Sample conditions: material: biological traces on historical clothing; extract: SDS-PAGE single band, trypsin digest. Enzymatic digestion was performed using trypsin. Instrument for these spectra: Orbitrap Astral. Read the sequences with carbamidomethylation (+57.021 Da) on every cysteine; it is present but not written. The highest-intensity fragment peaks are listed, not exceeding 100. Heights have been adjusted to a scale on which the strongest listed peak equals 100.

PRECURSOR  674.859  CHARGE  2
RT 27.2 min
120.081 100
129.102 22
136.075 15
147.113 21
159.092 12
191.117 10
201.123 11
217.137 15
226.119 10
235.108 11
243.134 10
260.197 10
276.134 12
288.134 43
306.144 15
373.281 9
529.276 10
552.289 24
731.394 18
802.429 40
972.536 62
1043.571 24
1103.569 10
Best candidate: GTFAGLANDELLK
Posterior probability: 0.99
Mods: none | Formula: C60H97N15O20 | Monoisotopic mass: 1347.7034 Da | Matched intensity: 77%
Annotation: 147.11 [y1+]; 260.20 [y2+]; 373.28 [y3+]; 731.39 [y6+]; 802.43 [y7+]; 972.54 [y9+]; 1043.57 [y10+]; 306.14 [b3+]; 129.10 [y1-H2O+]; 288.13 [b3-H2O+]; 529.28 [b6-H2O+]; 243.13 [internal EL]; 276.13 [internal FAG]; 120.08 [imm F]